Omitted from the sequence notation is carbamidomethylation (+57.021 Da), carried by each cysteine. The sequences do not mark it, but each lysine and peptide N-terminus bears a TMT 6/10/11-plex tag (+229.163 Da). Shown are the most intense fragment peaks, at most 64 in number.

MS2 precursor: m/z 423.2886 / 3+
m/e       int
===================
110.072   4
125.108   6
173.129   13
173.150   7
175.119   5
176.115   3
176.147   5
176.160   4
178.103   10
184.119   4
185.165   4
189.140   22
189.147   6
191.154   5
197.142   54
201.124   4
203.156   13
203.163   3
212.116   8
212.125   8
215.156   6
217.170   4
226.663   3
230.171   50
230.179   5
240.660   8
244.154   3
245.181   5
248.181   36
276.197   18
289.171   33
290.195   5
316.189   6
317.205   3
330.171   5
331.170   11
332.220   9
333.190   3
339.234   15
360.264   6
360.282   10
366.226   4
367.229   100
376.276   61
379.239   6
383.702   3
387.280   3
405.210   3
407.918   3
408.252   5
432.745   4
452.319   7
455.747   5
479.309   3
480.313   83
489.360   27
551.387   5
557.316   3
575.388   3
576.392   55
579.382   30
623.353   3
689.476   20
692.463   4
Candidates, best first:
1) HLVLSLK | high, 99%
Chemical formula: C54[13C]8H108N12[15N]2O13
Error: +0.8 ppm
Share of listed intensity explained: 57%
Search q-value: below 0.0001
Protein: Small ribosomal subunit protein uS8 (rpsH, Q31L20)
Position in protein: 59-65
Species: Synechococcus elongatus
Measured neutral mass: 1266.844 Da
Order taken from the database: none
Ions assigned: 367.229 b1, 480.313 b2, 376.276 y1, 576.392 y3, 230.171 whole tag, 579.382 b3, 489.360 y2, 689.476 y4, 339.234 a1, 173.129 int LS-CO, 240.660 b2^2, 452.319 a2, 290.195 b3^2, 551.387 a3, 245.181 y2^2, 110.072 H immonium, 184.119 b1^2, 692.463 b4, 201.124 int LS

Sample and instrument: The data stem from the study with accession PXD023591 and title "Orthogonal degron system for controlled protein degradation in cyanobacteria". Origin (species): Synechococcus elongatus PCC 7942 = FACHB-805. Acetone precipitation, TFE-assisted reduction/alkylation, trypsin/LysC digestion, C18 StageTip cleanup, TMT labelling and pooling; nanoLC C18 125-min gradient on Q Exactive HF-X, top-15 HCD DDA. The sample: strain: PCC 7942; method: TMT labelling, nanoLC-MS/MS Q Exactive HF-X, HCD DDA; mixed conditions: uninduced, 2 h induced, 4 h induced degron system (3 replicates each). For digestion, trypsin was used.